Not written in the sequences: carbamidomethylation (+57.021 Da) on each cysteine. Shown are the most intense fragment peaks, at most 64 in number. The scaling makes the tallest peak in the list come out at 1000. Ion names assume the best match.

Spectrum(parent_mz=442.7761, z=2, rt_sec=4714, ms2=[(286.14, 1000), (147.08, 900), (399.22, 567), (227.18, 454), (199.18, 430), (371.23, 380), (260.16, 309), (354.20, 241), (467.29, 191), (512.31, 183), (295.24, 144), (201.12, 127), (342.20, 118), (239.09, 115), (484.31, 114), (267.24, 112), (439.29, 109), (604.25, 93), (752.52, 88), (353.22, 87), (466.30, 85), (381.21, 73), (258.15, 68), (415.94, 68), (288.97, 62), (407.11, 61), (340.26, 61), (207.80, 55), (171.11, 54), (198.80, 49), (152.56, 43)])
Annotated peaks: y1 +Q at 147.08, y2 +L at 260.16, b2 +LG at 171.11, b3 +D at 286.14, b4 +I at 399.22, b5 +L at 512.31, b4-H2O at 381.21, a3 at 258.15, a4 at 371.23, a5 at 484.31, internal IL-CO at 199.18, internal IL at 227.18, internal ILI at 340.26, internal DIL at 342.20
Putative IDs:
- LGDILILQ | 99%
Calculated mass: 883.5379 Da
Share of listed intensity explained: 73%
Bonds covered: 6 of 7
Protein: Woronin body major protein (MMYC01_210420, A0A175VPL2)
Protein positions: 259-266
Organism: Madurella mycetomatis
Measured neutral mass: 883.538 Da
Peptide ends: one end was not made by the enzyme

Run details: Source species: Madurella mycetomatis. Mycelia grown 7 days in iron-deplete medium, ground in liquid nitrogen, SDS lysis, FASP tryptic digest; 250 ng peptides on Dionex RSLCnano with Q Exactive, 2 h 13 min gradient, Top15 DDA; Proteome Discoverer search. The sample: strain: MM55; material: mycelia; treatment: iron limitation; time: 7 days; medium: iron-deplete yeast nitrogen base with glucose and glutamine, pH 6.5; extract: SDS lysate, FASP tryptic digest. The protease here was trypsin. Peptides were fragmented with HCD and the spectra were recorded on Q Exactive.